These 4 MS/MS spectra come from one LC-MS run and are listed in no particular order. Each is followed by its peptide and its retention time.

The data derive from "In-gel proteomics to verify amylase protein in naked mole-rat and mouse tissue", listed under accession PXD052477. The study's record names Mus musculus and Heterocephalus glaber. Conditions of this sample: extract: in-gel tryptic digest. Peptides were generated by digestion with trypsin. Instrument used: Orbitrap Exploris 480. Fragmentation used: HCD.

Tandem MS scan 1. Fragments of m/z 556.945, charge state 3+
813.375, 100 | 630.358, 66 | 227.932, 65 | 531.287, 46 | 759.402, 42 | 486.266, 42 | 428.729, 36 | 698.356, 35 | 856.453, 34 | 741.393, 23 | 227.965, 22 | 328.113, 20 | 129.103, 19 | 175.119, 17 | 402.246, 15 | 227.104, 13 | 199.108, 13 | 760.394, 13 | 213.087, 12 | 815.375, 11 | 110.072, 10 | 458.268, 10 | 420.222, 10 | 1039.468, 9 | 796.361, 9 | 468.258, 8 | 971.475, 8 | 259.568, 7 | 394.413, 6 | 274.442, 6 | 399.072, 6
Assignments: y1 at 175.12, y3 at 402.25, y4 at 531.29, y5 at 630.36, y6 at 759.40, y7 at 856.45, y7²⁺ at 428.73, y8 at 971.48, b4 at 486.27, b7 at 813.38, b9 at 1039.47, y6-H2O at 741.39, b4-H2O at 468.26, internal PE-CO at 199.11, internal PD at 213.09, internal PE at 227.10, internal PDD at 328.11
Rank 1: RELSPDDPEVEQVR
Probability: 99%
Also possible: none
Elution time: 26.9 minutes

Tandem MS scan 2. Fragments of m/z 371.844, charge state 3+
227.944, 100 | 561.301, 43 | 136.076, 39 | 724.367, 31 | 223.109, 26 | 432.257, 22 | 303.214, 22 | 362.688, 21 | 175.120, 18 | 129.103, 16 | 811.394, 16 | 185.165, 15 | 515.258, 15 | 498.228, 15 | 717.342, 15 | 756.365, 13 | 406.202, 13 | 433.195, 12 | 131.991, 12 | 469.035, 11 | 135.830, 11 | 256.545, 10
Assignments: y1 at 175.12, y2 at 303.21, y3 at 432.26, y4 at 561.30, y5 at 724.37, y5²⁺ at 362.69, y6 at 811.39, y6²⁺ at 406.20, y8-NH3²⁺ at 498.23, imm. Y at 136.08
Rank 1: TNSSYEEKR
Probability: 99%
Also possible: none
Elution time: 7.2 minutes

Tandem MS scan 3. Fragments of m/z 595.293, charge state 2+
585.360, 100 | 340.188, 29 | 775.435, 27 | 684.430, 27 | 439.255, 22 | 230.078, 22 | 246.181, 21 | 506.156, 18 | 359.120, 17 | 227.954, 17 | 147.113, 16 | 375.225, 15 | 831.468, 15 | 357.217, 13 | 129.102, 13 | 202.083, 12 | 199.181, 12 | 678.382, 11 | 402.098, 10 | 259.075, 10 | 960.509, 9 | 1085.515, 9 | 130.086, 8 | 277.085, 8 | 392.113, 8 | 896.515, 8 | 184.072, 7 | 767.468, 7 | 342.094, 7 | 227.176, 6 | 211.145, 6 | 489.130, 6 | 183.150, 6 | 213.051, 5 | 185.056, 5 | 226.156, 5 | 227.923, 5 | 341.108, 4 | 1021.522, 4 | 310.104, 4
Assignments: y1 at 147.11, y2 at 246.18, y3 at 375.23, y5 at 585.36, y6 at 684.43, y7 at 831.47, y8 at 960.51, b2 at 230.08, b3 at 359.12, b4 at 506.16, y1-H2O at 129.10, y1-NH3 at 130.09, y3-H2O at 357.22, y7-CH4SO at 767.47, y8-CH4SO at 896.52, b2-NH3 at 213.05, b3-H2O at 341.11, b3-NH3 at 342.09, b4-NH3 at 489.13, a2 at 202.08, internal PI-CO at 183.15, internal PI at 211.15, internal EM[Oxidation]-H2O at 259.08, internal EM[Oxidation] at 277.09, internal PIE at 340.19, internal DEM[Oxidation] at 392.11, internal VPIE at 439.26
Rank 1: NDEM[Oxidation]VPIEVK
Probability: 99%
Also possible: none
Elution time: 31.0 minutes

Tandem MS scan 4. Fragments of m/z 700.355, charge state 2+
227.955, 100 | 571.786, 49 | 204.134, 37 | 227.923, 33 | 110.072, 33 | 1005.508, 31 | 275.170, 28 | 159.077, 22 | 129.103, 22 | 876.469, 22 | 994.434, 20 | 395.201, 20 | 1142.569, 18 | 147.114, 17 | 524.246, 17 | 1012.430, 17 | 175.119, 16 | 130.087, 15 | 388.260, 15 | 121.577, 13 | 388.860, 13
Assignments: y1 at 147.11, y2 at 204.13, y3 at 275.17, y4 at 388.26, y8 at 876.47, y9 at 1005.51, y10 at 1142.57, y10²⁺ at 571.79, b2 at 159.08, b4 at 395.20, b5 at 524.25, y1-H2O at 129.10, y1-NH3 at 130.09, b9-H2O at 994.43, imm. H at 110.07
Rank 1: SAVHQ[Deamidated]LC[Carbamidomethyl]QSLAGK
Probability: 99%
Also possible: none
Elution time: 29.2 minutes